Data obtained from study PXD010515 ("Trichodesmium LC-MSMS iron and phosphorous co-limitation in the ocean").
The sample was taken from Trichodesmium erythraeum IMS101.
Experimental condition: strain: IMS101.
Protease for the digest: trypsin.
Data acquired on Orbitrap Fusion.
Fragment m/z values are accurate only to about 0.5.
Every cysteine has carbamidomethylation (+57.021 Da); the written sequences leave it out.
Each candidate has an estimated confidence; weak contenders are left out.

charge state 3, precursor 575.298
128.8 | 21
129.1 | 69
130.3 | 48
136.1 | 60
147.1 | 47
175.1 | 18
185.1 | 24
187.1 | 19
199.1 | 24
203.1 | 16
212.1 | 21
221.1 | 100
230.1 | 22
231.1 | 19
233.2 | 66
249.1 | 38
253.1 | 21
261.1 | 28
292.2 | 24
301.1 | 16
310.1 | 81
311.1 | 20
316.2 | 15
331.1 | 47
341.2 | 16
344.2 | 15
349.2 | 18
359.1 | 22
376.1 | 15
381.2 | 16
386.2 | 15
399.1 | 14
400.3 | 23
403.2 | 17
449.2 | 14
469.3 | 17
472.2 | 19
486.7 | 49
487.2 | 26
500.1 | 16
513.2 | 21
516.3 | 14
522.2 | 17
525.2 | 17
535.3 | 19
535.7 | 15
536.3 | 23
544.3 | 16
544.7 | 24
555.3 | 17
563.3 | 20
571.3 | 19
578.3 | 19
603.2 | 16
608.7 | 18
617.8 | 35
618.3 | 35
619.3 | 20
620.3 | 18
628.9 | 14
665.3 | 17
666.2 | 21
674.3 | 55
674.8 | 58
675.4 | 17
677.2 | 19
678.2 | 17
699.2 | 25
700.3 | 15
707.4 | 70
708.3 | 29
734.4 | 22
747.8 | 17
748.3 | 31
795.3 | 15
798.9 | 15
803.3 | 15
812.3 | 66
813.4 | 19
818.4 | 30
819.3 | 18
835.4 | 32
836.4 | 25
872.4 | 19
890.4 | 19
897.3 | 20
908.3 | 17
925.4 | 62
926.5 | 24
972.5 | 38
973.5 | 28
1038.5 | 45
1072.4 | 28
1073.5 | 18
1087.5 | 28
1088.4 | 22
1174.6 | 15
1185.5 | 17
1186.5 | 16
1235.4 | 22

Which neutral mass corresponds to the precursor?
Neutral mass: 1722.872 Da; formula: (m/z − 1.00728) × 3.

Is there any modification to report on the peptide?
No, none to report.

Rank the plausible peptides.
1. GATFLFDHQGNLLYK (99%)

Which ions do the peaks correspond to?
310.1	y2
707.4	y6
129.1	b2 or y1-H2O
136.1	imm(Y)
674.8	y11++
486.7	y8++
147.1	y1
972.5	y8
617.8	y10++
835.4	y7
748.3	y12++
708.3	y6 iso1
1087.5	y9
973.5	y8 iso1
544.7	y9++
536.3	y4
230.1	b3
359.1	b4-H2O
1088.4	y9 iso1
212.1	y3++ or b3-H2O
472.2	b5-H2O
349.2	a4
798.9	y13++

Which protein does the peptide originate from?
AhpC/TSA antioxidant enzyme (Tery_4161, Q10X57), residues 219 to 233.

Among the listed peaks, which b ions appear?
b3.

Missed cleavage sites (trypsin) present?
Zero missed sites.